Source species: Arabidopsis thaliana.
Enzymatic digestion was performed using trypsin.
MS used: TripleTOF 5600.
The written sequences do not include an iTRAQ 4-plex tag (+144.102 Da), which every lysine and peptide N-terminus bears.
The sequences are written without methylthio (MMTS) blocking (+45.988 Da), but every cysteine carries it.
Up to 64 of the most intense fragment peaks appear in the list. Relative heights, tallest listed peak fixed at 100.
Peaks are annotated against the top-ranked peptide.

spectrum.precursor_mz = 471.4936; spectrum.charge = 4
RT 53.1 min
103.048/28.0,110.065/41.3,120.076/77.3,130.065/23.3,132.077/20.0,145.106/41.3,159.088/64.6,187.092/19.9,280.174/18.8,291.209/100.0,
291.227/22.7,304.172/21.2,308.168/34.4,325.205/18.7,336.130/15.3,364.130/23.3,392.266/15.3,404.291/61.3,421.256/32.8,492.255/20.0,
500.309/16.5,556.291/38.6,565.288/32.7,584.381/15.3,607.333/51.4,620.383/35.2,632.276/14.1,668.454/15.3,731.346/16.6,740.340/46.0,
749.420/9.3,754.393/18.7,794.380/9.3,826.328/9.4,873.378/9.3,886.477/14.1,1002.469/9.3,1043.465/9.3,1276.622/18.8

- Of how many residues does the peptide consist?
  12 amino acid residues.

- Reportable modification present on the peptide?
  Negative.

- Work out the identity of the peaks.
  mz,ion
404.291,y2 +LK
620.383,y4 +SE
749.420,y5 +E
886.477,y6 +H
565.288,y8++ +QD
1276.622,y9 +F
308.168,b1 +Y
421.256,b2 +I
607.333,b3 +W
754.393,b4 +F
740.340,b10++
492.255,y7-H2O++
731.346,b10-H2O++
280.174,a1

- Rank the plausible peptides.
  YIWFQDHESELK (0.99)